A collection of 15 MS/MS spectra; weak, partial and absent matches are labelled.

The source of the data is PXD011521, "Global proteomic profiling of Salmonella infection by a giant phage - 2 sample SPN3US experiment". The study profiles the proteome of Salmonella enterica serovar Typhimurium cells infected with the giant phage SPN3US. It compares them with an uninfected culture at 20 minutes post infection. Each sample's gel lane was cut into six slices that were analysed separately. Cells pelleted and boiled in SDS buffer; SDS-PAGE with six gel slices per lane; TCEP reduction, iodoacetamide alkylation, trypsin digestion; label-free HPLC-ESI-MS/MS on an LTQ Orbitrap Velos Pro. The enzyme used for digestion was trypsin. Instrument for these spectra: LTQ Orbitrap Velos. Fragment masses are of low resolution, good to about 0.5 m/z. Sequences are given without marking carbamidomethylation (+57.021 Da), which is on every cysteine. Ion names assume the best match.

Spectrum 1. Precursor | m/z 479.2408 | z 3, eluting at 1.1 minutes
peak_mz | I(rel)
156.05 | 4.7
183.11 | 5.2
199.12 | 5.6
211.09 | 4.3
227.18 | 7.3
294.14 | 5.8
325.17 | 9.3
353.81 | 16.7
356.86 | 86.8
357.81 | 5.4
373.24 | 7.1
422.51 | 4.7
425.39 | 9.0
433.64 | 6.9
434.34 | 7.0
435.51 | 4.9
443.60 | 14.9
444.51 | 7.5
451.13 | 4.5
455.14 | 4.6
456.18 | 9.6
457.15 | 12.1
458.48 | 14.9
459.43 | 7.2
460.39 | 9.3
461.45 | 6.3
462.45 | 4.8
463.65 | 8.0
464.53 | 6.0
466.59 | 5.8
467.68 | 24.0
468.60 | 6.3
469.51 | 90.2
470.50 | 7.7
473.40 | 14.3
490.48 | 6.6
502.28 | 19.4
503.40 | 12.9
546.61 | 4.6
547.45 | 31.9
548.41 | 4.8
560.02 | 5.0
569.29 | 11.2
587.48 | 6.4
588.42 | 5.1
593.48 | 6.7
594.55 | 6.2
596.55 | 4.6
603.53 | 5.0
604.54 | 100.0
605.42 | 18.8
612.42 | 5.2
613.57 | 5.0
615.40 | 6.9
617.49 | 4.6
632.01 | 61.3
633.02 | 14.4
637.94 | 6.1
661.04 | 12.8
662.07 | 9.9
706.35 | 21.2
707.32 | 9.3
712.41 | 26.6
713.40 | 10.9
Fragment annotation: 373.24 -> y3 +TPR | 502.28 -> y4 +E | 615.40 -> y5 +L | 712.41 -> y6 +P | 356.86 -> y6++ | 425.39 -> y7++ +H | 547.45 -> y9++ +ML | 604.54 -> y10++ +N | 467.68 -> b7++ | 325.17 -> b2-H2O | 456.18 -> b3-H2O | 457.15 -> b3-NH3 | 569.29 -> b4-H2O | 706.35 -> b5-H2O | 353.81 -> b5-H2O++ | 707.32 -> b5-H2O iso1 | 713.40 -> y6 iso1
Candidate: [+42.0106]-WNMLHPLETPR
ID confidence: fairly confident
Molecular formula: C65H98N18O17S | Precursor mass error: -5.0 ppm | Share of listed intensity explained: 46% | Bond coverage: 7 of 10

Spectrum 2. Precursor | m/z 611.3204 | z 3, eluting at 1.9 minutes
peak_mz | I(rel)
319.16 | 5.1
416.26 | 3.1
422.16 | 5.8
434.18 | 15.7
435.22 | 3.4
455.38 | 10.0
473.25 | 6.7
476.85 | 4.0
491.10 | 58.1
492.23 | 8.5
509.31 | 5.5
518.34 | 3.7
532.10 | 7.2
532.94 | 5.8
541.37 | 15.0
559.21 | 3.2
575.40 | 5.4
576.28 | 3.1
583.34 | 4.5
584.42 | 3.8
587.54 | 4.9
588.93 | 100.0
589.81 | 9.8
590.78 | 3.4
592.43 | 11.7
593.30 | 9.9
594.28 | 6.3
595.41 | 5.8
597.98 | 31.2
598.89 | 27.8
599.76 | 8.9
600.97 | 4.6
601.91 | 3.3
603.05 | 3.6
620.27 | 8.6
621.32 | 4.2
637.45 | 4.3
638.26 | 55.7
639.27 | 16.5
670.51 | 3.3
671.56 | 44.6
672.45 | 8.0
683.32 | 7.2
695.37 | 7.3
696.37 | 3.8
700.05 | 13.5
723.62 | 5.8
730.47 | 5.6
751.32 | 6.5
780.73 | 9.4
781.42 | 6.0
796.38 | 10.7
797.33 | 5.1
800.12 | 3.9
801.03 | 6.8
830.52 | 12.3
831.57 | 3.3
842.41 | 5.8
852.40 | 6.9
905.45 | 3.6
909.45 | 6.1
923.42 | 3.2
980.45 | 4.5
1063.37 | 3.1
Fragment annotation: 319.16 -> y3 +SGR | 434.18 -> y4 +D | 491.10 -> y5 +G | 638.26 -> y6 +F | 751.32 -> y7 +L | 852.40 -> y8 +T | 923.42 -> y9 +A | 575.40 -> y11++ +LL | 683.32 -> b8 | 796.38 -> b9 +L | 909.45 -> b10 +L | 455.38 -> b10++ | 980.45 -> b11 +A | 597.98 -> b13++ +TL | 671.56 -> b14++ +F | 700.05 -> b15++ +G | 620.27 -> y6-H2O | 905.45 -> y9-H2O | 830.52 -> y17-H2O++ | 588.93 -> b13-H2O++ | 541.37 -> b12++ or b6 | 435.22 -> y4 iso1 | 492.23 -> y5 iso1 | 639.27 -> y6 iso1 | 797.33 -> b9 iso1
Candidate: [+26.0157]-AGVTDAAALLATLFGDSGR
ID confidence: leaning

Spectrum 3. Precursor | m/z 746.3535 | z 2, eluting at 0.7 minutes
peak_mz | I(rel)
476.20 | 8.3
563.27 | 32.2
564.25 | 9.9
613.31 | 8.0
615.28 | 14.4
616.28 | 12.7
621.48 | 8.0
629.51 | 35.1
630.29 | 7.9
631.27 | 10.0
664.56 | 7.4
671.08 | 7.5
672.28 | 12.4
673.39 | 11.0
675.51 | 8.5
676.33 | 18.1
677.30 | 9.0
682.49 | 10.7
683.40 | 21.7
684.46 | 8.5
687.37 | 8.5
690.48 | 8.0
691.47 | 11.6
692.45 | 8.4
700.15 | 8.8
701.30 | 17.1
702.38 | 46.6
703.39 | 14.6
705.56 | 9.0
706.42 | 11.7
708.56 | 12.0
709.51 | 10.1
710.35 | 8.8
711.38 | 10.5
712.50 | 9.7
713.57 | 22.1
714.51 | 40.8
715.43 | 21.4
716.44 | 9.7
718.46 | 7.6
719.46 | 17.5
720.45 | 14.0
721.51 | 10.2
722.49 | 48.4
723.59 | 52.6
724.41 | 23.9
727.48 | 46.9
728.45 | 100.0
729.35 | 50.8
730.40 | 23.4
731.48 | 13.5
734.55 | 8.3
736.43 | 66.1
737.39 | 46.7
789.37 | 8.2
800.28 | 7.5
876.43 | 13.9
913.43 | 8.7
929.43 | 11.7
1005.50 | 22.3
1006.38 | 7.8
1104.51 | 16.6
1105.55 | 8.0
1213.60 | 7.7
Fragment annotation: 476.20 -> y4 | 563.27 -> y5 +S | 676.33 -> y6 +L | 789.37 -> y7 +L | 876.43 -> y8 +S | 1005.50 -> y9 +E | 1104.51 -> y10 +V | 629.51 -> y11++ +H[+15.9949] | 929.43 -> b8 | 564.25 -> y5 iso1 | 677.30 -> y6 iso1 | 1006.38 -> y9 iso1 | 1105.55 -> y10 iso1
Candidate: M[+15.9949]SH[+15.9949]VESLLSSNQK
ID confidence: leaning

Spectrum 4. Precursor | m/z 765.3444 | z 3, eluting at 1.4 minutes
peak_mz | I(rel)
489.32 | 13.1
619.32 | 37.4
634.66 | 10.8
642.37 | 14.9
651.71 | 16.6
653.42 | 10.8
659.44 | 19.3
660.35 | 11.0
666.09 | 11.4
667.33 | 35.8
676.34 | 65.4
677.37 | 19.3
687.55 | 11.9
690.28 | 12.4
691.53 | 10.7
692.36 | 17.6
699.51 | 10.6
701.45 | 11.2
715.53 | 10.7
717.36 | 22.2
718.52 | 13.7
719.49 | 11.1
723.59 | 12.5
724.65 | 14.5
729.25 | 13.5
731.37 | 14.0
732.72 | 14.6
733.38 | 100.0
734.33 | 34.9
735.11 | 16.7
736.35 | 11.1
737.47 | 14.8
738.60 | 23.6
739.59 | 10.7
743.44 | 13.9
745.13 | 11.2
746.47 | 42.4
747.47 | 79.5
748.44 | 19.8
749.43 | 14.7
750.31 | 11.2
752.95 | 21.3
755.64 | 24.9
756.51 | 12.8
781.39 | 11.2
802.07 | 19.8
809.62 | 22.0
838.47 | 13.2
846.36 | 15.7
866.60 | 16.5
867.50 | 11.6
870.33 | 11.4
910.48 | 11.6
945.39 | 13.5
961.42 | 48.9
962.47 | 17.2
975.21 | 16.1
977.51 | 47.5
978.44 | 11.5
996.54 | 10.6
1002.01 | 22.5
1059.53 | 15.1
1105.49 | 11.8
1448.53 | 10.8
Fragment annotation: 619.32 -> y5 | 676.34 -> y6 +G | 733.38 -> y7 +G | 846.36 -> y8 +I | 961.42 -> y9 +D | 745.13 -> y14++ | 690.28 -> b6 | 809.62 -> b15++ | 677.37 -> y6 iso1 | 734.33 -> y7 iso1 | 962.47 -> y9 iso1
Candidate: EGCTLEDAVEN[+0.9840]IDIGGPTM[+15.9949]VR picked at isotope +1
ID confidence: tentative
Could also be: EGCTLEDAVENIDIGGPTM[+15.9949]VR picked at isotope +2 (doubtful); EGCTLEDAVENIDIGGP[+15.9949]TMVR picked at isotope +2 (doubtful)

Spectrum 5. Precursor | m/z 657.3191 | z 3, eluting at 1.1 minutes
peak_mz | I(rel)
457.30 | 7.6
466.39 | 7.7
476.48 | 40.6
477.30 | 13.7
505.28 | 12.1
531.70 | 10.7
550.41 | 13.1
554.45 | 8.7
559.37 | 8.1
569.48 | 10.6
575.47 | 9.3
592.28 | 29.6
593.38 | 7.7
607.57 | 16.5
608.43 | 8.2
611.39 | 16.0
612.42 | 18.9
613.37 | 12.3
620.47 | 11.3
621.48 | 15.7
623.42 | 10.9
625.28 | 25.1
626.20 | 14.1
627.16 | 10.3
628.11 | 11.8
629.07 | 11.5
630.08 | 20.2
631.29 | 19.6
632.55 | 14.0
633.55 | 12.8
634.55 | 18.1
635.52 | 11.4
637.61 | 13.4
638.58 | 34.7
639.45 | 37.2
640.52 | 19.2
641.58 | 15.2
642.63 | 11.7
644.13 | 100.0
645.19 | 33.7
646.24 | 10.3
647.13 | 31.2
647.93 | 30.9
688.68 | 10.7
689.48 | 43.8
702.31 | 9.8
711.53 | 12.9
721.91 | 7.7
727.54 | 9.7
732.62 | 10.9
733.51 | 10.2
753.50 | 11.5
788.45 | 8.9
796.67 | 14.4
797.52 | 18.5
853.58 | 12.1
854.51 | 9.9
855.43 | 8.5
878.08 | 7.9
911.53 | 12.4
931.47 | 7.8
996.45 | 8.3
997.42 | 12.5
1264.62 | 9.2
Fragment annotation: 505.28 -> y4 | 592.28 -> y5 +S | 554.45 -> y10++ | 796.67 -> y15++ | 878.08 -> y16++ +Y | 620.47 -> b6 | 531.70 -> b10++ | 575.47 -> b11++ +S | 1264.62 -> b12 +D | 689.48 -> b13++ +I | 797.52 -> b15++ +SE | 931.47 -> b9-H2O | 466.39 -> b9-H2O++ | 593.38 -> y5 iso1
Candidate: LTYAGNLESLSDISESNR picked at isotope +1
ID confidence: fairly confident
Molecular formula: C82H133N23O33 | Share of listed intensity explained: 19% | Bond coverage: 10 of 17

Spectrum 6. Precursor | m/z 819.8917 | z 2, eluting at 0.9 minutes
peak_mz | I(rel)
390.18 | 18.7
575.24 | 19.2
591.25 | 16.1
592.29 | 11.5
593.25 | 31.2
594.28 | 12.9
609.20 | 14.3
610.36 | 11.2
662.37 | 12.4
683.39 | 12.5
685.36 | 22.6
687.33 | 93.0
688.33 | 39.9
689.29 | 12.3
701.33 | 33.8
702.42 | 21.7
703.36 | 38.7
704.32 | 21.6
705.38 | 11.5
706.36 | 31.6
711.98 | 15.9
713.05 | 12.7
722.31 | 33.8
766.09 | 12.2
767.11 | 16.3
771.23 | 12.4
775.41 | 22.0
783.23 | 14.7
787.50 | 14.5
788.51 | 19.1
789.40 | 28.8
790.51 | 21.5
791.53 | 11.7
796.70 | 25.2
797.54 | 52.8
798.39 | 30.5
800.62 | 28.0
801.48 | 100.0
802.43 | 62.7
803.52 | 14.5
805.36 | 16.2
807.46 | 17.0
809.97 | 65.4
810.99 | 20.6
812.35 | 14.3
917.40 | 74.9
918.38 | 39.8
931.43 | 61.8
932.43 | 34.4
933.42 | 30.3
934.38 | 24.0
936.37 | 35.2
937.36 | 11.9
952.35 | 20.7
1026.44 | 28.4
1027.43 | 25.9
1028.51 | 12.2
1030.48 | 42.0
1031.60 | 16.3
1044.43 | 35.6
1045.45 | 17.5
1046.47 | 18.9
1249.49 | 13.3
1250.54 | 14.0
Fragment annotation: 390.18 -> y4 | 703.36 -> y7 +P[+15.9949]TV | 933.42 -> y9 +TE | 1046.47 -> y10 +L | 1250.54 -> y12 +GF | 593.25 -> b6 | 706.36 -> b7 +L | 807.46 -> b8 +T | 936.37 -> b9 +E | 1249.49 -> b12 +P[+15.9949]TV | 685.36 -> y7-H2O | 575.24 -> b6-H2O | 789.40 -> b8-H2O | 594.28 -> b6 iso1 | 704.32 -> y7 iso1 | 937.36 -> b9 iso1
Candidate: VDSSGFLTEP[+15.9949]TVADGK
ID confidence: doubtful

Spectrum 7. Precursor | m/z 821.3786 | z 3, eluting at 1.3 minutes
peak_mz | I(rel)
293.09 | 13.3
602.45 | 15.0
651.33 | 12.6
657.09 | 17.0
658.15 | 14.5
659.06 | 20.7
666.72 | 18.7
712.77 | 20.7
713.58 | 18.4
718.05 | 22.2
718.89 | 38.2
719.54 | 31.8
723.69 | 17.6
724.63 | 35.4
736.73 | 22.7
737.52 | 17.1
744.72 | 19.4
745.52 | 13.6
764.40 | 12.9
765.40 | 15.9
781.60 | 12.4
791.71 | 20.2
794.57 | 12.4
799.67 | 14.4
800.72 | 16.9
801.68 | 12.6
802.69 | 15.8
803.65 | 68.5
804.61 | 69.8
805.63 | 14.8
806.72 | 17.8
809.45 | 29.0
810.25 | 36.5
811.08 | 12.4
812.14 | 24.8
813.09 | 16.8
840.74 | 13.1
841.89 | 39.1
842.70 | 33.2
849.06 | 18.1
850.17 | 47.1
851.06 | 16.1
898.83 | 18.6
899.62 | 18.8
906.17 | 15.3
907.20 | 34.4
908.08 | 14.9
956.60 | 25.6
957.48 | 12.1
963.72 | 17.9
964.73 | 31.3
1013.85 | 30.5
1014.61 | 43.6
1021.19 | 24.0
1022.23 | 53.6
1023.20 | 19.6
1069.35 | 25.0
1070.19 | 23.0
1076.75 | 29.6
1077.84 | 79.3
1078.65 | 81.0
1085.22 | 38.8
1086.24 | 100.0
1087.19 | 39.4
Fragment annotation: no assignments
Candidate: no peptide assigned

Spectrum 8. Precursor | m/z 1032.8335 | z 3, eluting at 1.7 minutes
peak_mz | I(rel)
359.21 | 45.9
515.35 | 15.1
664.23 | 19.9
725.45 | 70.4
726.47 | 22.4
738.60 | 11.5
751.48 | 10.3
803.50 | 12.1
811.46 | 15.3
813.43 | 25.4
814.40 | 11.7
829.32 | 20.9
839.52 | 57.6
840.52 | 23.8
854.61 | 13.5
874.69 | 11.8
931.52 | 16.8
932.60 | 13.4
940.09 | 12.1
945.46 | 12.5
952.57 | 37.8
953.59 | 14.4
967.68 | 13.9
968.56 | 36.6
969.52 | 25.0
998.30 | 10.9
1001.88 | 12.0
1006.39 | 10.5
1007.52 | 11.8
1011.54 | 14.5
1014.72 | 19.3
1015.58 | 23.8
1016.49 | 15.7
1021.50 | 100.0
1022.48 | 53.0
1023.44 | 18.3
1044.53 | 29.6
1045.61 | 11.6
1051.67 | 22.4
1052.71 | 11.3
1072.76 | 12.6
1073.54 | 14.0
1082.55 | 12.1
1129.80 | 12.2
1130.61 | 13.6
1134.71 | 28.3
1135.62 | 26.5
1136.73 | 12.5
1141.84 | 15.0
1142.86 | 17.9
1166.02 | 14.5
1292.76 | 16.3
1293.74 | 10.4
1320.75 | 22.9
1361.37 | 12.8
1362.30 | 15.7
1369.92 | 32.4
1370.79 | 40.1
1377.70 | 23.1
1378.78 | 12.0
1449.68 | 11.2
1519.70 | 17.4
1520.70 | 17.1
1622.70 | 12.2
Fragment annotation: 359.21 -> y3 +PSR | 515.35 -> y5 +GV | 725.45 -> y7 +PL | 839.52 -> y8 +N | 952.57 -> y9 +L | 1051.67 -> y10 +V | 1378.78 -> y13 +VDI | 738.60 -> y14++ +P | 874.69 -> y17++ +NGT | 1134.71 -> y21++ | 829.32 -> b7 | 1129.80 -> b20++ | 1369.92 -> b25++ | 1377.70 -> y25-H2O++ | 811.46 -> b14++ or b7-H2O | 726.47 -> y7 iso1 | 840.52 -> y8 iso1 | 953.59 -> y9 iso1 | 1052.71 -> y10 iso1
Candidate: INPIEDM[+15.9949]P[+15.9949]YDENGTPVDIVLNPLGVPSR
ID confidence: doubtful

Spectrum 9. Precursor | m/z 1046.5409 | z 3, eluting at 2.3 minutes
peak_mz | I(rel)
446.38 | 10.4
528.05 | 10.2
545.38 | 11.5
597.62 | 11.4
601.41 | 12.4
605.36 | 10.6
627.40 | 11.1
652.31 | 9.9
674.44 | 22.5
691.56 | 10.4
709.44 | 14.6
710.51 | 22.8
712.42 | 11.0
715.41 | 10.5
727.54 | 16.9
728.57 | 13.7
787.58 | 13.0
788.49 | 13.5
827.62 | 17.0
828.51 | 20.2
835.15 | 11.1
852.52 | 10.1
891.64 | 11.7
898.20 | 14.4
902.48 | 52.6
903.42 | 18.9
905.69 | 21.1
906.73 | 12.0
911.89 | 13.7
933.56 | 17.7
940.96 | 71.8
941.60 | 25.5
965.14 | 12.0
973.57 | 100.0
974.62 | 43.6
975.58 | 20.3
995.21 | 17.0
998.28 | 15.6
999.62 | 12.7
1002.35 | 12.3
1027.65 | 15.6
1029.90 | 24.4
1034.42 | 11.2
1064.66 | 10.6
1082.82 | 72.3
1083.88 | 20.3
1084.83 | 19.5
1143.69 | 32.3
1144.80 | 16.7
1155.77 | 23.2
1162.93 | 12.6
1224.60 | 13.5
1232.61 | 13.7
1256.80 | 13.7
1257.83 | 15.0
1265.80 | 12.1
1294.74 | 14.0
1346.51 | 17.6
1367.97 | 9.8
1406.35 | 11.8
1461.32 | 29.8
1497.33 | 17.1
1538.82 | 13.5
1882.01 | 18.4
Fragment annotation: no assignments
Candidate: no confident match

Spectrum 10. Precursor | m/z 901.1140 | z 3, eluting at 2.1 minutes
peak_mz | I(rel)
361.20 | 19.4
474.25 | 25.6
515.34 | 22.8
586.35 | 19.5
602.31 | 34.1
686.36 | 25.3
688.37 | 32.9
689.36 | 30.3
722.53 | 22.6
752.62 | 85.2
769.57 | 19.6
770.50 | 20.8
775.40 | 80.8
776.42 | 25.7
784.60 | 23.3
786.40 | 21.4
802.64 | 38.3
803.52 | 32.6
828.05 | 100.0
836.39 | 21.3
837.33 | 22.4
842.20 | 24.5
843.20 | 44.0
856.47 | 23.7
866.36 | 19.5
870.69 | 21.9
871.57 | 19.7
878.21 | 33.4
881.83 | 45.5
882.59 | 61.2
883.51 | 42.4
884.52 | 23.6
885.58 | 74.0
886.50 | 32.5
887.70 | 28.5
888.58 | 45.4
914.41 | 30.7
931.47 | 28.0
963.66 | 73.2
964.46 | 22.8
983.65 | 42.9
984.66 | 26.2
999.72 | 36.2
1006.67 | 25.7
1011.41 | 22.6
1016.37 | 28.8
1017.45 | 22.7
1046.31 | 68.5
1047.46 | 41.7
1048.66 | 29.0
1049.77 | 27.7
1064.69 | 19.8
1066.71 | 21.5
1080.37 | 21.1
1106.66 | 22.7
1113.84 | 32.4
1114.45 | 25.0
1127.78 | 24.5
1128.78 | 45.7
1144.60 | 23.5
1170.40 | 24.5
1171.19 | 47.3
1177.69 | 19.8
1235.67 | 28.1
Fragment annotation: 361.20 -> y3 +EGR | 474.25 -> y4 +L | 688.37 -> y6 +DV | 775.40 -> y7 +S | 888.58 -> y8 +L | 1016.37 -> y9 +Q | 828.05 -> y15++ | 885.58 -> y16++ +D | 999.72 -> y18++ +DL | 1106.66 -> y20++ +LT | 1114.45 -> b21++ | 1171.19 -> b22++ +L | 1235.67 -> b23++ +E | 586.35 -> b6-NH3 | 686.36 -> b7-H2O | 770.50 -> b15-H2O++ or y14-H2O++ | 1144.60 -> y10 or b11 | 776.42 -> y7 iso1 | 1017.45 -> y9 iso1
Candidate: GN[+0.9840]LGFLTDLDPDNALQQLSDVLEGR
ID confidence: tentative
Could also be: GNLGFLTDLDPDNALQQLSDVLEGR picked at isotope +1 (doubtful); GNLGFLTDLDPDN[+0.9840]ALQQLSDVLEGR (doubtful)

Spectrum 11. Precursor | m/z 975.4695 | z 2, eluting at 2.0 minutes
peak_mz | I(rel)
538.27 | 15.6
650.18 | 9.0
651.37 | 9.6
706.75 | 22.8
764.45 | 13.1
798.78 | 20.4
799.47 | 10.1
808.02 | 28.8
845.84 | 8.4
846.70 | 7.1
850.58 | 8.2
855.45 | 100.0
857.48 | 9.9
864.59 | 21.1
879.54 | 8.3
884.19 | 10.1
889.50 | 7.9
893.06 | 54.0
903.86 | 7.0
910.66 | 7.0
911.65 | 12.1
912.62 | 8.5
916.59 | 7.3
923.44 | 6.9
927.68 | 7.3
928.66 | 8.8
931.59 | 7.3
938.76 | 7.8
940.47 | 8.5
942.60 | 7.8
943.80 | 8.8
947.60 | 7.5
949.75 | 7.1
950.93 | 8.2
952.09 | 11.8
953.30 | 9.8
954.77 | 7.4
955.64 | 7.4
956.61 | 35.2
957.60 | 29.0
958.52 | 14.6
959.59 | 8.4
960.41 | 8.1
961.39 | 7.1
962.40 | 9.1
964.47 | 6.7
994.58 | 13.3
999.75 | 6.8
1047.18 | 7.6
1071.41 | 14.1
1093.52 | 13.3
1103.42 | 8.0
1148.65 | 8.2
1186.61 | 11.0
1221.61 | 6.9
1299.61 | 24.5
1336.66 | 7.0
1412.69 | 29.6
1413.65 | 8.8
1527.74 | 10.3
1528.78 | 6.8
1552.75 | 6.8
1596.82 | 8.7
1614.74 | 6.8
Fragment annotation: 538.27 -> y5 | 651.37 -> y6 +L | 764.45 -> y7 +L | 879.54 -> y8 +D | 994.58 -> y9 +D | 1093.52 -> y10 +V | 1221.61 -> y11 +Q | 1336.66 -> y12 +D | 1552.75 -> y14 +SQ[+0.9840] | 857.48 -> b9 | 956.61 -> b10 +V | 1071.41 -> b11 +D | 1186.61 -> b12 +D | 1299.61 -> b13 +L | 1412.69 -> b14 +L | 1527.74 -> b15 +D | 1614.74 -> b16 +S | 1596.82 -> b16-H2O | 1413.65 -> b14 iso1 | 1528.78 -> b15 iso1
Candidate: AGVVASQ[+0.9840]DQVDDLLDSLGF
ID confidence: fairly confident
Could also be: AGVVASQDQ[+0.9840]VDDLLDSLGF (doubtful)
The site of the modification is ambiguous.
Molecular formula: C84H132N20O33 | Precursor mass error: -1.1 ppm | Share of listed intensity explained: 31% | Bond coverage: 11 of 18

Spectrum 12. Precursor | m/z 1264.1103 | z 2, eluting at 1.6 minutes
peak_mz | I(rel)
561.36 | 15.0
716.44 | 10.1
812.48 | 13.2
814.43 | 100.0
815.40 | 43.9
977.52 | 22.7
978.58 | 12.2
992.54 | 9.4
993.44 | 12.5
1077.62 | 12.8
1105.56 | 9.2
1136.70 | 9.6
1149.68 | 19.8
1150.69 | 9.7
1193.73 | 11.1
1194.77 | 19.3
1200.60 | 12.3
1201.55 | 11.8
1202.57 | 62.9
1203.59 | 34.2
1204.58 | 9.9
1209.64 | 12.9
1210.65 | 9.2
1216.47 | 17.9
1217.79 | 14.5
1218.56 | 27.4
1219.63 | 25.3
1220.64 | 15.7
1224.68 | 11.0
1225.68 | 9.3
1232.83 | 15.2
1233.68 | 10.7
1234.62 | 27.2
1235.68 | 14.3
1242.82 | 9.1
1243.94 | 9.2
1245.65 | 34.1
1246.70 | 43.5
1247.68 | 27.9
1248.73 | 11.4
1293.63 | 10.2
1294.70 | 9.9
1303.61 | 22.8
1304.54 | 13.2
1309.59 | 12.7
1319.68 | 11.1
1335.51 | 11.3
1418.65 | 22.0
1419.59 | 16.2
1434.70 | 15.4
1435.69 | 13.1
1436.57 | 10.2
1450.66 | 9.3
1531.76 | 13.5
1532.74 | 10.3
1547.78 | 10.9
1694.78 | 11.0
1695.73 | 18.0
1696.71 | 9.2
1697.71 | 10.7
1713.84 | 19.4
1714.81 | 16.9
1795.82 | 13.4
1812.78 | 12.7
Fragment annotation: no assignments
Candidate: not identified

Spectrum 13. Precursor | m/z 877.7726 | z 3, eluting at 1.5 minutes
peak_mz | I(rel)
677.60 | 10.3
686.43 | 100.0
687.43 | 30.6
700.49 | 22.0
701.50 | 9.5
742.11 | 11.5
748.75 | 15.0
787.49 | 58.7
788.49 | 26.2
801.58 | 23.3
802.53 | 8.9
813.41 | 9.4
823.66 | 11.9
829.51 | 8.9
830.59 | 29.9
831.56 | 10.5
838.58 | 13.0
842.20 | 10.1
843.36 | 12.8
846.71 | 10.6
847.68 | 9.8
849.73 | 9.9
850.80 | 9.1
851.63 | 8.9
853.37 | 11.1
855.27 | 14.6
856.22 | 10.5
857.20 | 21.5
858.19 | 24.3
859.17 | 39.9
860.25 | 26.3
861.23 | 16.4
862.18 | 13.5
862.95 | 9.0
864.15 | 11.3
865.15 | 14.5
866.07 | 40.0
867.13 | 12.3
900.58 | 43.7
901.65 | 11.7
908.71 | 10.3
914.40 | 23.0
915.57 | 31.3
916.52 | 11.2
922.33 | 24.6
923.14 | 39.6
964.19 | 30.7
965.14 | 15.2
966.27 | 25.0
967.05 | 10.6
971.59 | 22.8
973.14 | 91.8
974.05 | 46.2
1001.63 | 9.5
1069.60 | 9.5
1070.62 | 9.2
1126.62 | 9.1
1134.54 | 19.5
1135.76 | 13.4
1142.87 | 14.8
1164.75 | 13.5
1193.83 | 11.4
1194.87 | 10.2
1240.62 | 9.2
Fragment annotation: 686.43 -> y6 | 787.49 -> y7 +T | 900.58 -> y8 +I | 971.59 -> y9 +A | 855.27 -> y16++ | 923.14 -> b18++ | 687.43 -> y6 iso1 | 788.49 -> y7 iso1 | 901.65 -> y8 iso1
Candidate: NH[+15.9949]DTGVSPVFAGGIEYAITPEIATR
ID confidence: doubtful
Could also be: NHDTGVSP[+15.9949]VFAGGIEYAITPEIATR (doubtful)
The site of the modification is ambiguous.

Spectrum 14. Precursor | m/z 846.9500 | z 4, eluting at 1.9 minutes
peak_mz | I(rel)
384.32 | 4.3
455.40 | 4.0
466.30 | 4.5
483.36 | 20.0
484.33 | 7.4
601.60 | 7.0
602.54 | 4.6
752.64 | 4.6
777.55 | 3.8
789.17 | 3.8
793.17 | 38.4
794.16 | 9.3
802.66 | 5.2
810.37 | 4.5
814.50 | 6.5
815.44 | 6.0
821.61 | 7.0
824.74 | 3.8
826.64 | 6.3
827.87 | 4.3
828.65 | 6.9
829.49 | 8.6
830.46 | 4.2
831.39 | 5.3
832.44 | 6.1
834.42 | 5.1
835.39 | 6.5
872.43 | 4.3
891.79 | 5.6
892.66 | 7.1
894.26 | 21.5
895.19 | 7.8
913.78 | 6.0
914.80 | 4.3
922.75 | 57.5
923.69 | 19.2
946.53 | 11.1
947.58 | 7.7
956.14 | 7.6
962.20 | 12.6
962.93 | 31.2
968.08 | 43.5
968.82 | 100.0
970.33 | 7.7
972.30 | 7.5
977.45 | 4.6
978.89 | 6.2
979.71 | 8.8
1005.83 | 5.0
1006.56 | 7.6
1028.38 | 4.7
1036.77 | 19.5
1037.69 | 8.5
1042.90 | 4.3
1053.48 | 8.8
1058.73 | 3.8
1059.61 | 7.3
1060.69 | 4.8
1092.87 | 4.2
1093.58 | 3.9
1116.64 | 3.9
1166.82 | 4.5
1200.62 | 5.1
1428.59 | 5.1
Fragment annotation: 793.17 -> y15++ | 894.26 -> y17++ +TT | 922.75 -> y18++ +G | 1036.77 -> y20++ +DI | 1166.82 -> y22++ +FI | 968.08 -> y28+++ | 483.36 -> b5 | 1053.48 -> b11 | 1200.62 -> b12 +F | 1428.59 -> b14 +ID | 384.32 -> y3-H2O | 466.30 -> b5-NH3 | 484.33 -> b5 iso1
Candidate: VAAQIPN[+0.9840]GSTLFIDIGTTPEAVAHALLGHSNLR
ID confidence: leaning
Could also be: VAAQ[+0.9840]IPNGSTLFIDIGTTPEAVAHALLGHSNLR (doubtful)
The site of the modification is ambiguous.

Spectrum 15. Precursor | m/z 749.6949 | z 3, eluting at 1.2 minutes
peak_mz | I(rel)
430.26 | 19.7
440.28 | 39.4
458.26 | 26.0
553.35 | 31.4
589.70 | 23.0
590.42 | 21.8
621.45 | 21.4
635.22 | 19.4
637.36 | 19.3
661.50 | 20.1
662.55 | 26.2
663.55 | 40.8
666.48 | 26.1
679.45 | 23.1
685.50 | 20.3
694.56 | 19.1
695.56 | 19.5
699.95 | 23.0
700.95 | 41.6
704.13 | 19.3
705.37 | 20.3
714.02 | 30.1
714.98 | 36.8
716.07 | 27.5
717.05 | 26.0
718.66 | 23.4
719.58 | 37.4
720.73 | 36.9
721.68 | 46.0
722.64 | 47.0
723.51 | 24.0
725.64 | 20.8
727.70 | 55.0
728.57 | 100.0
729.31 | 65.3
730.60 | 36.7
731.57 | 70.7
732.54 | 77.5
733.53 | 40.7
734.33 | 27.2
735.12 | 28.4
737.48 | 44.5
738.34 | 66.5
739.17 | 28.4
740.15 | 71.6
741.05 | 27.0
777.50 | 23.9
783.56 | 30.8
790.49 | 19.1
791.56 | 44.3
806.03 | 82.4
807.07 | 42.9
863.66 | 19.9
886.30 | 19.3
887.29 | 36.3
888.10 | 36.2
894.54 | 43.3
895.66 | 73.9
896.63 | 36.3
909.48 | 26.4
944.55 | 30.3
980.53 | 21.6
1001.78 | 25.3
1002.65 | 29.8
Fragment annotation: 440.28 -> y4 | 553.35 -> y5 +I | 666.48 -> y6 +L | 909.48 -> y8 +NE | 980.53 -> y9 +A | 589.70 -> y11++ +PT | 729.31 -> y13++ +DM[+31.9898] | 895.66 -> y16++ +YGI | 700.95 -> y19+++ +PNV | 458.26 -> b4 | 621.45 -> b5 +Y | 791.56 -> b14++ or b7
Candidate: FPNVYGIDM[+31.9898]PTANELIAHGR
ID confidence: fairly confident
Molecular formula: C99H151N27O31S | Precursor mass error: -7.2 ppm | Share of listed intensity explained: 20% | Bond coverage: 10 of 19